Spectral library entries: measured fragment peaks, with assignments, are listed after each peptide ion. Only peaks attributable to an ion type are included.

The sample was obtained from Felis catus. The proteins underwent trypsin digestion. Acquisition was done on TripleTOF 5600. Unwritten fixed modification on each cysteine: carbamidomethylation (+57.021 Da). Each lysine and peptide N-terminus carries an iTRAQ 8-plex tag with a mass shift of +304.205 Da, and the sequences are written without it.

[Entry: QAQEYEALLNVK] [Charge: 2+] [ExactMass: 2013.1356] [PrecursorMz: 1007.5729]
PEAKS
305.213 | 22 "tag ion"
433.269 | 100 "b1"
451.317 | 63 "y1"
504.306 | 46 "b2"
550.387 | 22 "y2"
632.355 | 19 "b3"
664.435 | 33 "y3"
761.409 | 42 "b4"
777.515 | 23 "y4"
890.598 | 14 "y5"
961.636 | 16 "y6"
999.075 | 13 "parent-NH3²⁺"
1053.531 | 43 "b6"
1124.550 | 38 "b7"
1237.621 | 24 "b8"
1350.730 | 15 "b9"
1464.740 | 17 "b10"
$$$$
Match confidence: almost certain

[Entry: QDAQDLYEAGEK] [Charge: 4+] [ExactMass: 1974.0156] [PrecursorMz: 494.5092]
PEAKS
136.075 | 100 "imm(Y)"
159.077 | 13 "internal-DA-CO"
187.072 | 20 "internal-DA"
305.210 | 37 "tag ion"
433.269 | 29 "b1"
451.313 | 89 "y1"
548.288 | 67 "b2"
619.343 | 13 "b3"
637.386 | 29 "y3"
844.402 | 10 "b5-H2O"
862.418 | 59 "b5"
975.498 | 16 "b6"
$$$$
Match confidence: almost certain

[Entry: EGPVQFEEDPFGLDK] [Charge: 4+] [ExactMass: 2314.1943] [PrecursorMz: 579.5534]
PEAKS
406.260 | 14 "a1"
434.255 | 36 "b1"
451.325 | 32 "y1"
491.277 | 100 "b2"
566.347 | 60 "y2"
679.436 | 9 "y3"
687.398 | 13 "b4"
736.443 | 15 "y4"
815.452 | 21 "b5"
$$$$
Match confidence: almost certain

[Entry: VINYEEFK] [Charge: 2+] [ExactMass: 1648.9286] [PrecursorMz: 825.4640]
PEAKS
136.076 | 8 "imm(Y)"
305.211 | 16 "tag ion"
376.286 | 6 "a1"
404.279 | 32 "b1"
451.315 | 25 "y1"
517.367 | 9 "b2"
598.386 | 8 "y2"
631.401 | 9 "b3"
1052.574 | 9 "b6"
1199.612 | 6 "b7"
1649.936 | 100 "parent"
$$$$
Match confidence: almost certain